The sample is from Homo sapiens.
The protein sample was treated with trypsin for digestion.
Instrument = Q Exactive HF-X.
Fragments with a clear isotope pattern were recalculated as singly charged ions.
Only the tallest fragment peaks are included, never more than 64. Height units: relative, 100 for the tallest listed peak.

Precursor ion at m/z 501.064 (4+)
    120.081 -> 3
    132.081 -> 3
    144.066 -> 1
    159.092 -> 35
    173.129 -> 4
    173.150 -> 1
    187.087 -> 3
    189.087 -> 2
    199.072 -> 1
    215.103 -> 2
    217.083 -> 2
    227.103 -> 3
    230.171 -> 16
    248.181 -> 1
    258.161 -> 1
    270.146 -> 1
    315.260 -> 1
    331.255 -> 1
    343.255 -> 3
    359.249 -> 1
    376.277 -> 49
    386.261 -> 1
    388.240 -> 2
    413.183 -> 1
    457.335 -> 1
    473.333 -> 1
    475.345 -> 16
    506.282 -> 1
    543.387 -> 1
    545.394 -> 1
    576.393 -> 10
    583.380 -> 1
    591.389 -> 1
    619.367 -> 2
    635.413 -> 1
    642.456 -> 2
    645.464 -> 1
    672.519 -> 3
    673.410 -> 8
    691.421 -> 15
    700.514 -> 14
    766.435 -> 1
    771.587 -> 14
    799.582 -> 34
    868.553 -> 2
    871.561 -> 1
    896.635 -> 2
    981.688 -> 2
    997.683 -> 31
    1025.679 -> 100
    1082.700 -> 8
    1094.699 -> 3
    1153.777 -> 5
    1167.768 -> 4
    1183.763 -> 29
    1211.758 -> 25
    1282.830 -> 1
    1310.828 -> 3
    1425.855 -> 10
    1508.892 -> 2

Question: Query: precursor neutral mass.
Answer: Subtract 1.00728 from the m/z and multiply the result by 4: 2000.227 Da.

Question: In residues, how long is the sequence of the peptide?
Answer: 11 residues in total.

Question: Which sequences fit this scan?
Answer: (tmt)-LK(tmt)VPEWVDTVK(tmt)
Confidence in the match: 0.99

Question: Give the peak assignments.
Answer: 376.277 -> y1, 475.345 -> y2, 576.393 -> y3, 691.421 -> y4, 343.255 -> b1, 700.514 -> b2, 799.582 -> b3, 896.635 -> b4, 1025.679 -> b5, 1211.758 -> b6, 1310.828 -> b7, 1425.855 -> b8, 359.249 -> y1-NH3, 457.335 -> y2-H2O, 673.410 -> y4-H2O, 1508.892 -> b9-H2O, 315.260 -> a1, 672.519 -> a2, 771.587 -> a3, 997.683 -> a5, 1183.763 -> a6, 1282.830 -> a7, 189.087 -> internal-DT-CO, 199.072 -> internal-DT-H2O, 215.103 -> internal-VD, 217.083 -> internal-DT, 227.103 -> internal-PE, 413.183 -> internal-PEW, 159.092 -> imm. W, 230.171 -> tag ion

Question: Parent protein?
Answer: Small ribosomal subunit protein eS19 (RPS19, P39019), residues 28 to 38.